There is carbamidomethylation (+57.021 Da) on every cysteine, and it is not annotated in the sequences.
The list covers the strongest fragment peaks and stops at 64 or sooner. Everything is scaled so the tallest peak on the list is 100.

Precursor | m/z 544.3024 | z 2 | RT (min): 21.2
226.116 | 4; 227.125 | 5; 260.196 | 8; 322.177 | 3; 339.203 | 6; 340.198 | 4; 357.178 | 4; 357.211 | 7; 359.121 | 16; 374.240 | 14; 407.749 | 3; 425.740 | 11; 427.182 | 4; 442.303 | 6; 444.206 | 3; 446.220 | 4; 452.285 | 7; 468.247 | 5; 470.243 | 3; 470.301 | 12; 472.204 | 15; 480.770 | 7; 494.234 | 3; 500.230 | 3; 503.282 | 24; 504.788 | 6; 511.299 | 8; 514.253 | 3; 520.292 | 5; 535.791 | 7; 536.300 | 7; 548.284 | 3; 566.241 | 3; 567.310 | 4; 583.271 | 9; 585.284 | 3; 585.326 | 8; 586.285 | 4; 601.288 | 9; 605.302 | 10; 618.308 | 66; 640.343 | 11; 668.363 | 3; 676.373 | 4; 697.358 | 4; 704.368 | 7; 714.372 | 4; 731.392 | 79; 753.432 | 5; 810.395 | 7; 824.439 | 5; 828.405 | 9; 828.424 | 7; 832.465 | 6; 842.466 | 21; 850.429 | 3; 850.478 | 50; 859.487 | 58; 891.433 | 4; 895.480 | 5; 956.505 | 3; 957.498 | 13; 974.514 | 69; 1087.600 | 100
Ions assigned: y2 at 260.196; b3-H2O at 339.203; ENL internal at 357.178; b3 at 357.211; DEN internal at 359.121; y3 at 374.240; a4 at 442.303; b4-H2O at 452.285; b4 at 470.301; IDEN internal at 472.204; y4 at 503.282; p-NH3²⁺ at 535.791; b5-H2O at 567.310; b5 at 585.326; y5-NH3 at 601.288; y5 at 618.308; b6 at 714.372; y6 at 731.392; b7-H2O at 810.395; b7 at 828.405; y7-NH3 at 842.466; y7 at 859.487; y8-H2O at 956.505; y8-NH3 at 957.498; y8 at 974.514; p at 1087.600
Peptide candidates:
#1 LDKIDENLK | confident, 99%
Theoretical neutral mass: 1086.5921 Da; Precursor mass error: -1.7 ppm; Explained intensity: 71%; Cleavages seen: 7 of 8; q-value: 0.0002; From protein: Isocitrate dehydrogenase [NADP] (CCNA_02607, A0A0H3C9I5); Residues: 391-399; Organism: Caulobacter vibrioides; Termini: one end was not made by the enzyme; Stretches of unproven order: L8-K9

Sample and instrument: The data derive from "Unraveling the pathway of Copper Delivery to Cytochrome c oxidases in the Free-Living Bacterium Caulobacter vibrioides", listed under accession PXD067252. Organism: Caulobacter vibrioides NA1000. Sample details: strain: NA1000; material: whole cells. Digestion protease: trypsin. Mass spectrometer: timsTOF Pro.